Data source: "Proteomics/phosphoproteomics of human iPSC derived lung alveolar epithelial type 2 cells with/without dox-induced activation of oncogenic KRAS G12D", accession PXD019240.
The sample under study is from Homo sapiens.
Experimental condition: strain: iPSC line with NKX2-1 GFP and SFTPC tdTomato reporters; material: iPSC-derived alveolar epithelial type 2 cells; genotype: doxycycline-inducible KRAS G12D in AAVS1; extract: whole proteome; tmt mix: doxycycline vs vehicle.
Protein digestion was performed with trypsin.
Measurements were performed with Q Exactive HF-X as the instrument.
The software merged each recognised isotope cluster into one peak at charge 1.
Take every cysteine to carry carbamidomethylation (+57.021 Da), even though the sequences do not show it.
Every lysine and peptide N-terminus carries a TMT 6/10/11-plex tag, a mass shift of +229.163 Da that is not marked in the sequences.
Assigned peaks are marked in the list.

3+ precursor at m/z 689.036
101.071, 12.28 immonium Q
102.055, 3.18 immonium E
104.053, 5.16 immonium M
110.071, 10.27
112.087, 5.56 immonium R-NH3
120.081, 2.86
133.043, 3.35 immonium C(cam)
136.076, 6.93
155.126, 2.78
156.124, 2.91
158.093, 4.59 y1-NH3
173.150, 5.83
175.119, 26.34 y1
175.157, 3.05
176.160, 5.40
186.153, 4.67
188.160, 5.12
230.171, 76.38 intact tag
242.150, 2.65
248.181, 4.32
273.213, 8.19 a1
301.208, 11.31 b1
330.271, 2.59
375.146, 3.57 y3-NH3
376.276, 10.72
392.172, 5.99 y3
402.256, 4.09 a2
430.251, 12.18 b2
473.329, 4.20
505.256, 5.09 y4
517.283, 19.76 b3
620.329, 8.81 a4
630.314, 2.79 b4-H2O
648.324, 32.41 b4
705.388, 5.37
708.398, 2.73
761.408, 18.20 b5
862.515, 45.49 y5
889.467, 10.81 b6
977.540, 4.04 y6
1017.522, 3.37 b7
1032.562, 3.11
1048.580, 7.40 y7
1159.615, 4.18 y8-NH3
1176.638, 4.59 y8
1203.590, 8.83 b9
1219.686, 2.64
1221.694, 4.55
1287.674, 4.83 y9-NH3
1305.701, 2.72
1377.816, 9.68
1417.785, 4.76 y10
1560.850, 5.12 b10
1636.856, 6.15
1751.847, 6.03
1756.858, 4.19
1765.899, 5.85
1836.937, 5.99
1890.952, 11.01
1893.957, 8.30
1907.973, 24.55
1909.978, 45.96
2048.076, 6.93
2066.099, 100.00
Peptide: AESMLQQADKLGCR [very high, 99%]
Mods: only the fixed ones; Molecular formula: C80[13C]8H151N23[15N]2O27S2; Calculated monoisotopic mass: 2064.0862 Da; Matched intensity: 53%; Protein: Plastin-3 (PLS3, P13797); Protein positions: 337-350; Taxon: Homo sapiens; Order taken from the database: G12-C13